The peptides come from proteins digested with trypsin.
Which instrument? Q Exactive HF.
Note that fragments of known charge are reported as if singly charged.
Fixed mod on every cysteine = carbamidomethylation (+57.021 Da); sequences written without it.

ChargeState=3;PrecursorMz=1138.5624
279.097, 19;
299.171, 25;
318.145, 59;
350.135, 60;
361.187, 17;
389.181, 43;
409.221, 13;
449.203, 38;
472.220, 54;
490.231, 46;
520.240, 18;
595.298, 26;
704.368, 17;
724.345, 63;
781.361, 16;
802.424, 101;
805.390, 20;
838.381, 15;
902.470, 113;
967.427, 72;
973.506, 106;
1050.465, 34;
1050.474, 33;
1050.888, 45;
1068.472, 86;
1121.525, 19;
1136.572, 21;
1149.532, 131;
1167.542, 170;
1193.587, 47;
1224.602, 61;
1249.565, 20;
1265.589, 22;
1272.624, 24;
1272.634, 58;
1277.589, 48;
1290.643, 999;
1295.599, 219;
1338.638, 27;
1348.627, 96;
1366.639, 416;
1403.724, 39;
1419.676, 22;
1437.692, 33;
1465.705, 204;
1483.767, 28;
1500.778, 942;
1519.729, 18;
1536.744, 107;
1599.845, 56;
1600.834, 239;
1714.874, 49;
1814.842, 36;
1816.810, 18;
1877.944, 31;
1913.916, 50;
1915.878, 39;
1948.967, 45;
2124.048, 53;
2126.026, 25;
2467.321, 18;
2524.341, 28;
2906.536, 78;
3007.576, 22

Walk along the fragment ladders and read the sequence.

Precursor m/z 1138.5624 at 3+ works out to 3412.665 Da neutral mass.

The y ladder begins at 19.018 (water plus a proton) and is read from the C-terminus:
y? 704.368: +685.350 = a gap (residues unknown)
y? 902.470: +198.102 = a gap that could be P + T
y? 973.506: +71.036 = A
y? 1136.572: +163.066 = Y
y? 1193.587: +57.015 = G
y? 1290.643: +97.056 = P
y? 1403.724: +113.081 = L/I
y? 1500.778: +97.054 = P
y? 1599.845: +99.067 = V
y? 1714.874: +115.029 = D
y? 1877.944: +163.070 = Y
y? 1948.967: +71.023 = A
Spacing between the final y ion and MH+: 1464.71 = a gap (residues unknown)

b series read N-terminus first; origin at a proton (1.007):
b? 409.221: +408.214 = a gap (residues unknown)
b? 595.298: +186.077 = W
b? 724.345: +129.047 = E
b? 781.361: +57.016 = G
b? 838.381: +57.020 = G
b? 967.427: +129.046 = E
b? 1068.472: +101.045 = T
b? 1167.542: +99.070 = V
b? 1295.599: +128.057 = Q
b? 1366.639: +71.040 = A
b? 1465.705: +99.066 = V
b? 1536.744: +71.039 = A
b? 1814.842: +278.098 = a gap that could be D + Y, or F + M
b? 1913.916: +99.074 = V
b? 2124.048: +210.132 = a gap that could be L/I + P

Result: (408.214 Da)WEGGETVQAVAYDVPLPGYA(198.102 Da)(685.350 Da), incomplete where a mass is shown. Mass does not tell L from I, so L stands for either.

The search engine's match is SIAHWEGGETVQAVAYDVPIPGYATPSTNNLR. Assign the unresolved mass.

- SIAH: calculated 408.212, observed 408.214
- TP: calculated 198.100, observed 198.102
- STNNLR: calculated 685.351, observed 685.350
Total: 3412.669 Da calculated, 3412.665 Da from the precursor.

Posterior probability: 99%
What each peak is: 279.097 is int. YD, 299.171 is int. VQA, 318.145 is int. PGY, 350.135 is int. AYD, 389.181 is int. PGYA, 409.221 is b_4, 449.203 is int. VAYD, 490.231 is int. PGYAT, 595.298 is b_5, 704.368 is y_6, 724.345 is b_6, 781.361 is b_7, 838.381 is b_8, 902.470 is y_8, 967.427 is b_9, 973.506 is y_9, 1050.465 is b_10-H2O, 1068.472 is b_10, 1136.572 is y_10, 1149.532 is b_11-H2O, 1167.542 is b_11, 1193.587 is y_11, 1272.634 is y_12-H2O, 1277.589 is b_12-H2O, 1290.643 is y_12, 1295.599 is b_12, 1338.638 is a_13, 1348.627 is b_13-H2O, 1366.639 is b_13, 1403.724 is y_13, 1465.705 is b_14, 1483.767 is y_14-NH3, 1500.778 is y_14, 1519.729 is b_15-NH3, 1536.744 is b_15, 1599.845 is y_15, 1714.874 is y_16, 1814.842 is b_17, 1877.944 is y_17, 1913.916 is b_18, 1948.967 is y_18, 2124.048 is b_20